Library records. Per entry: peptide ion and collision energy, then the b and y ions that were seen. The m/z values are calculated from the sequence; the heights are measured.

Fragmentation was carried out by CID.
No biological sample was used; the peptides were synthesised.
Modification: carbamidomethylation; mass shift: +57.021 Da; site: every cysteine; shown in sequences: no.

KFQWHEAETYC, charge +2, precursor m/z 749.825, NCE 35
276.171 : 3% <b2>
342.112 : 24% <y2>
364.187 : 1% <b5²⁺>
404.229 : 4% <b3>
428.709 : 1% <b6²⁺>
443.159 : 6% <y3>
464.227 : 2% <b7²⁺>
528.749 : 9% <b8²⁺>
548.214 : 2% <y8²⁺>
572.202 : 7% <y4>
579.272 : 27% <b9²⁺>
590.309 : 9% <b4>
612.243 : 1% <y9²⁺>
643.239 : 16% <y5>
660.804 : 100% <b10²⁺>
685.777 : 3% <y10²⁺>
727.367 : 26% <b5>
772.282 : 4% <y6>
856.410 : 21% <b6>
909.341 : 21% <y7>
927.447 : 20% <b7>
1056.490 : 38% <b8>
1095.420 : 11% <y8>
1157.537 : 35% <b9>
1223.479 : 3% <y9>
1320.601 : 28% <b10>
1370.547 : 9% <y10>

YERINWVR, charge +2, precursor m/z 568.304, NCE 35
175.119 : 19% <y1>
274.187 : 4% <y2>
287.658 : 1% <y4²⁺>
293.113 : 8% <b2>
338.674 : 1% <b5²⁺>
344.200 : 1% <y5²⁺>
422.251 : 100% <y6²⁺>
431.714 : 15% <b6²⁺>
449.214 : 14% <b3>
460.267 : 11% <y3>
481.248 : 2% <b7²⁺>
486.772 : 5% <y7²⁺>
562.298 : 5% <b4>
574.310 : 17% <y4>
676.341 : 11% <b5>
687.394 : 40% <y5>
843.495 : 1% <y6>
862.421 : 25% <b6>
961.489 : 64% <b7>
972.537 : 1% <y7>

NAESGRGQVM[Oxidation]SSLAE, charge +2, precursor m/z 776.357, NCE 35
219.098 : 1% <y2>
315.130 : 2% <b3>
332.182 : 3% <y3>
336.657 : 1% <b7²⁺>
402.162 : 1% <b4>
419.214 : 2% <y4>
450.220 : 1% <b9²⁺>
459.183 : 1% <b5>
506.246 : 9% <y5>
523.738 : 3% <b10²⁺>
547.269 : 1% <y10²⁺>
567.254 : 5% <b11²⁺>
575.780 : 1% <y11²⁺>
610.770 : 10% <b12²⁺>
615.284 : 9% <b6>
619.296 : 2% <y12²⁺>
653.281 : 22% <y6>
667.312 : 38% <b13²⁺>
672.306 : 2% <b7>
683.817 : 8% <y13²⁺>
702.830 : 100% <b14²⁺>
719.336 : 2% <y14²⁺>
752.349 : 8% <y7>
800.365 : 13% <b8>
880.408 : 1% <y8>
899.433 : 27% <b9>
937.430 : 4% <y9>
1046.468 : 22% <b10>
1093.531 : 1% <y10>
1133.500 : 8% <b11>
1150.552 : 4% <y11>
1220.532 : 11% <b12>
1237.584 : 7% <y12>
1333.616 : 6% <b13>
1366.627 : 1% <y13>
1404.654 : 1% <b14>
1437.664 : 1% <y14>

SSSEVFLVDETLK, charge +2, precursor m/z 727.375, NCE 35
260.197 : 2% <y2>
262.103 : 1% <b3>
361.245 : 4% <y3>
391.146 : 5% <b4>
409.237 : 1% <y7²⁺>
482.771 : 1% <y8²⁺>
490.214 : 27% <b5>
490.287 : 27% <y4>
532.305 : 1% <y9²⁺>
596.827 : 1% <y10²⁺>
605.314 : 58% <y5>
637.283 : 13% <b6>
640.343 : 7% <y11²⁺>
683.859 : 1% <y12²⁺>
704.383 : 45% <y6>
750.367 : 15% <b7>
817.467 : 43% <y7>
849.435 : 26% <b8>
964.462 : 100% <b9>
964.535 : 100% <y8>
1063.603 : 18% <y9>
1093.505 : 5% <b10>
1192.646 : 4% <y10>
1194.552 : 3% <b11>
1279.678 : 4% <y11>
1307.637 : 3% <b12>
1366.710 : 1% <y12>

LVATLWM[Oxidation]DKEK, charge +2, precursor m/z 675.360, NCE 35
213.160 : 11% <b2>
276.155 : 5% <y2>
284.197 : 4% <b3>
385.245 : 7% <b4>
404.250 : 18% <y3>
426.700 : 3% <y6²⁺>
483.242 : 4% <y7²⁺>
498.329 : 6% <b5>
519.277 : 9% <y4>
533.766 : 17% <y8²⁺>
537.786 : 19% <b9²⁺>
569.284 : 100% <y9²⁺>
602.308 : 8% <b10²⁺>
618.818 : 16% <y10²⁺>
666.313 : 71% <y5>
684.408 : 4% <b6>
831.443 : 2% <b7>
852.392 : 59% <y6>
946.470 : 13% <b8>
965.476 : 25% <y7>
1066.524 : 19% <y8>
1074.565 : 9% <b9>
1137.561 : 37% <y9>
1203.608 : 14% <b10>
1236.629 : 1% <y10>

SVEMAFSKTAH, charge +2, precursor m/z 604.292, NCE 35
187.108 : 12% <b2>
227.114 : 7% <y2>
272.148 : 2% <y5²⁺>
316.150 : 26% <b3>
328.162 : 11% <y3>
381.201 : 5% <y7²⁺>
440.715 : 6% <b8²⁺>
446.721 : 26% <y8²⁺>
447.191 : 25% <b4>
456.257 : 21% <y4>
491.239 : 11% <b9²⁺>
511.242 : 100% <y9²⁺>
518.228 : 20% <b5>
543.289 : 60% <y5>
665.296 : 10% <b6>
690.357 : 82% <y6>
752.328 : 5% <b7>
761.394 : 61% <y7>
880.423 : 12% <b8>
892.435 : 42% <y8>
981.471 : 7% <b9>
1021.477 : 36% <y9>
1052.508 : 49% <b10>
1120.546 : 1% <y10>

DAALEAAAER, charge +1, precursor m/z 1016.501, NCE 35
304.162 : 1% <y2>
371.193 : 1% <b4>
375.199 : 1% <y3>
446.236 : 1% <y4>
500.235 : 3% <b5>
517.273 : 19% <y5>
571.272 : 3% <b6>
642.309 : 4% <b7>
646.315 : 1% <y6>
713.346 : 3% <b8>
759.400 : 2% <y7>
830.437 : 4% <y8>
842.389 : 2% <b9>
901.474 : 100% <y9>

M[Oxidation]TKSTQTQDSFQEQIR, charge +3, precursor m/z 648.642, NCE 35
189.096 : 1% <b3²⁺>
249.090 : 2% <b2>
273.156 : 1% <y4²⁺>
283.136 : 1% <b5²⁺>
288.203 : 22% <y2>
337.185 : 5% <y5²⁺>
347.165 : 3% <b6²⁺>
377.185 : 4% <b3>
397.689 : 10% <b7²⁺>
410.719 : 17% <y6²⁺>
416.262 : 31% <y3>
454.235 : 13% <y7²⁺>
461.719 : 31% <b8²⁺>
464.217 : 3% <b4>
511.749 : 12% <y8²⁺>
519.232 : 50% <b9²⁺>
545.304 : 77% <y4>
562.748 : 54% <b10²⁺>
565.265 : 4% <b5>
575.778 : 15% <y9²⁺>
626.302 : 37% <y10²⁺>
636.282 : 13% <b11²⁺>
673.363 : 83% <y5>
690.331 : 3% <y11²⁺>
693.324 : 25% <b6>
700.312 : 44% <b12²⁺>
764.833 : 21% <b13²⁺>
784.371 : 5% <y13²⁺>
794.371 : 17% <b7>
820.431 : 63% <y6>
828.862 : 43% <b14²⁺>
848.418 : 7% <y14²⁺>
885.404 : 100% <b15²⁺>
898.942 : 2% <y15²⁺>
907.463 : 43% <y7>
922.430 : 15% <b8>
1022.490 : 52% <y8>
1037.457 : 12% <b9>
1124.489 : 6% <b10>
1150.549 : 11% <y9>
1251.596 : 1% <y10>
1271.557 : 5% <b11>
1399.616 : 1% <b12>
1528.658 : 1% <b13>

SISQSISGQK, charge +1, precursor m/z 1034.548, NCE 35
288.155 : 1% <b3>
332.193 : 9% <y3>
416.214 : 4% <b4>
419.225 : 74% <y4>
503.246 : 10% <b5>
532.309 : 24% <y5>
616.330 : 6% <b6>
619.341 : 47% <y6>
703.362 : 6% <b7>
747.400 : 12% <y7>
760.384 : 4% <b8>
834.432 : 100% <y8>
888.442 : 9% <b9>
947.516 : 4% <y9>

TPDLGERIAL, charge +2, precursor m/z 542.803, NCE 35
199.108 : 9% <b2>
203.139 : 8% <y2>
314.135 : 23% <b3>
316.223 : 2% <y3>
329.698 : 1% <y6²⁺>
385.196 : 9% <b7²⁺>
386.240 : 1% <y7²⁺>
427.219 : 33% <b4>
441.738 : 29% <b8²⁺>
443.753 : 2% <y8²⁺>
472.324 : 12% <y4>
477.256 : 98% <b9²⁺>
484.240 : 3% <b5>
492.280 : 82% <y9²⁺>
601.367 : 13% <y5>
613.283 : 4% <b6>
658.388 : 100% <y6>
769.384 : 8% <b7>
771.472 : 24% <y7>
882.468 : 19% <b8>
886.499 : 32% <y8>
953.505 : 8% <b9>
983.552 : 2% <y9>

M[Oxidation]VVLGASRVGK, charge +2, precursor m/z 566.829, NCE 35
204.134 : 5% <y2>
247.111 : 27% <b2>
303.203 : 6% <y3>
309.190 : 1% <y6²⁺>
346.180 : 71% <b3>
394.243 : 5% <y8²⁺>
415.731 : 2% <b8²⁺>
443.777 : 15% <y9²⁺>
459.264 : 21% <b4>
459.304 : 21% <y4>
493.311 : 3% <y10²⁺>
493.776 : 3% <b10²⁺>
516.285 : 6% <b5>
546.336 : 18% <y5>
587.322 : 3% <b6>
617.373 : 14% <y6>
674.354 : 100% <b7>
674.394 : 100% <y7>
787.478 : 85% <y8>
830.455 : 8% <b8>
886.547 : 50% <y9>
929.524 : 11% <b9>
985.615 : 2% <y10>
986.545 : 6% <b10>

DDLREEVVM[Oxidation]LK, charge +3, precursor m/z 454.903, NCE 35
147.113 : 1% <y1>
204.120 : 1% <y3²⁺>
231.061 : 14% <b2>
250.627 : 2% <b4²⁺>
253.654 : 4% <y4²⁺>
260.197 : 2% <y2>
303.188 : 8% <y5²⁺>
315.148 : 2% <b5²⁺>
344.145 : 2% <b3>
367.709 : 1% <y6²⁺>
379.669 : 16% <b6²⁺>
407.232 : 14% <y3>
429.204 : 24% <b7²⁺>
432.231 : 3% <y7²⁺>
478.738 : 2% <b8²⁺>
500.246 : 2% <b4>
506.301 : 41% <y4>
510.281 : 20% <y8²⁺>
552.255 : 4% <b9²⁺>
566.823 : 100% <y9²⁺>
605.369 : 15% <y5>
608.798 : 5% <b10²⁺>
624.337 : 5% <y10²⁺>
629.289 : 5% <b5>
734.412 : 2% <y6>
758.332 : 9% <b6>
857.400 : 2% <b7>
863.454 : 1% <y7>
956.468 : 1% <b8>
1103.504 : 1% <b9>

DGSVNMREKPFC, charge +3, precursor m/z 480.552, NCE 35
173.056 : 7% <b2>
179.048 : 15% <y1>
260.088 : 4% <b3>
276.136 : 2% <y4²⁺>
326.117 : 1% <y2>
359.156 : 2% <b4>
380.674 : 2% <b7²⁺>
418.708 : 10% <y6²⁺>
423.170 : 26% <y3>
445.195 : 14% <b8²⁺>
473.199 : 1% <b5>
484.228 : 5% <y7²⁺>
541.250 : 79% <y8²⁺>
551.265 : 4% <y4>
557.769 : 4% <b10²⁺>
590.784 : 48% <y9²⁺>
604.240 : 4% <b6>
631.303 : 25% <b11²⁺>
634.300 : 100% <y10²⁺>
662.810 : 36% <y11²⁺>
680.307 : 5% <y5>
760.341 : 1% <b7>
836.408 : 1% <y6>
889.383 : 1% <b8>
967.449 : 1% <y7>
1017.478 : 1% <b9>
1081.492 : 1% <y8>
1114.531 : 1% <b10>